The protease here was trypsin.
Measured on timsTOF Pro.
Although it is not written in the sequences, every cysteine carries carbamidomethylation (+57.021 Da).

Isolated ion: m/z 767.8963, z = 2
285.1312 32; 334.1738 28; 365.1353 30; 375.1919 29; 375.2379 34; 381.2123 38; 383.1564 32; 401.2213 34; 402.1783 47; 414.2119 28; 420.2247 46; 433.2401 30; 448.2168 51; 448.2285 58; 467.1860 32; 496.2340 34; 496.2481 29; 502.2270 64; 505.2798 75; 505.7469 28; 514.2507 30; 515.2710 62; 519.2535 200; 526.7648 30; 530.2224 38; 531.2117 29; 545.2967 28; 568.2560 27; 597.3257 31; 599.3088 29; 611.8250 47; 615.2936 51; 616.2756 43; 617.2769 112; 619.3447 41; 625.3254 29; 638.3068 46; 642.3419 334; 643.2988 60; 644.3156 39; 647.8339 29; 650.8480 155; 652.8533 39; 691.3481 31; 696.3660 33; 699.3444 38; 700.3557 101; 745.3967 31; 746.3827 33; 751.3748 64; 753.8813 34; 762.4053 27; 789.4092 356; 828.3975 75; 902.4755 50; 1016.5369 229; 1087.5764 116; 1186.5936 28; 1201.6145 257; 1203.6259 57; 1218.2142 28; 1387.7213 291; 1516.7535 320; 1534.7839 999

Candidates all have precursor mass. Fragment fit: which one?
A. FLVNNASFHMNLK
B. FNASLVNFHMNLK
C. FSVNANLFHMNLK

C; FSVNANLFHMNLK.

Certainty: near certain
Ion assignments:
  505.28 y4
  642.34 y5 +H
  789.41 y6 +F
  902.48 y7 +L
  1016.54 y8 +N
  1087.58 y9 +A
  1201.61 y10 +N
  650.85 y11²⁺ +V
  1387.72 y12 +S
  334.17 b3 +FSV
  448.22 b4 +N
  519.25 b5 +A
  746.38 b7 +NL
  638.31 b11²⁺
  502.23 b5-NH3
  615.29 b6-H2O
  616.28 b6-NH3
  420.22 a4
  1534.78 p
  496.23 int(HMNL)
  530.22 int(FHMN)